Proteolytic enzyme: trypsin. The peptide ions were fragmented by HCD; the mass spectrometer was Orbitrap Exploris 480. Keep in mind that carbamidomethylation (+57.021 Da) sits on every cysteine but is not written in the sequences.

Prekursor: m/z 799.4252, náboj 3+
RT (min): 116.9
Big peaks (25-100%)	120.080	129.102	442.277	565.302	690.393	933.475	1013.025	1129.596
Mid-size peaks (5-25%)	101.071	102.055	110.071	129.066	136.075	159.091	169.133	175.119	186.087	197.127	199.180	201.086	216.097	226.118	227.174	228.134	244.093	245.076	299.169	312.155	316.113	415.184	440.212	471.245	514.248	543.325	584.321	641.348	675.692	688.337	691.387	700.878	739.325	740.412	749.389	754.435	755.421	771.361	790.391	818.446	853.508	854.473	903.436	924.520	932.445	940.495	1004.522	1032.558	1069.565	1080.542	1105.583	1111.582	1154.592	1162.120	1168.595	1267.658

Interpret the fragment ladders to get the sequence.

Precursor (3+) at m/z 799.4252: neutral mass 2395.254 Da.

For the y series, read from the C-terminus and start from water plus a proton (19.018):
y1 175.119: +156.101 = R
y(n) 442.277: +267.158 = unidentified residues
y(n) 543.325: +101.048 = T
y(n) 690.393: +147.068 = F
y(n) 818.446: +128.053 = Q
y(n) 933.475: +115.029 = D
y(n) 1032.558: +99.083 = V
y(n) 1129.596: +97.038 = P
From the final y ion to the full peptide (MH+): 1266.67 = unidentified residues

Reading the b ions from the N-terminus, with a proton (1.007) as the start:
b2 227.174: +226.167 = a mass that would fit L/I + L/I
b4 471.245: +244.071 = a gap consistent with D + E, or M(+15.99) + P
b5 584.321: +113.076 = L/I
b6 641.348: +57.027 = G
b7 754.435: +113.087 = L/I
b8 853.508: +99.073 = V
b(n) 1168.595: +315.087 = unidentified residues
b(n) 1267.658: +99.063 = V

Combined: [226.167][244.071]LGLV[315.087]VPVDQFT[267.158]R. These steps give only the mass of each gap. L = Leu or Ile.

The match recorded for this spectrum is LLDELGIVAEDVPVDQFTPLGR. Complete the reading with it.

- LL: calculated 226.168, observed 226.167
- DE: calculated 244.070, observed 244.071
- AED: calculated 315.107, observed 315.087
- PLG: calculated 267.158, observed 267.158
Whole peptide: calculated 2395.263 Da, measured 2395.254.

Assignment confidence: firm, 99%
Peak annotations:
immonium Q: 101.071
immonium E: 102.055
immonium F: 120.080
internal VP-CO: 169.133
y1: 175.119
internal VP: 197.127
a2: 199.180
internal AE: 201.086
internal DQ-CO: 216.097
b2: 227.174
internal DQ: 244.093
internal DE: 245.076
internal DVP: 312.155
internal AED: 316.113
internal DELG: 415.184
internal PVDQ: 440.212
y4: 442.277
b4: 471.245
y5: 543.325
y10²⁺: 565.302
b5: 584.321
b6: 641.348
y6: 690.393
b7: 754.435
y7: 818.446
b8: 853.508
y8: 933.475
y9: 1032.558
y10-H2O: 1111.582
y10: 1129.596
b11: 1168.595
b12: 1267.658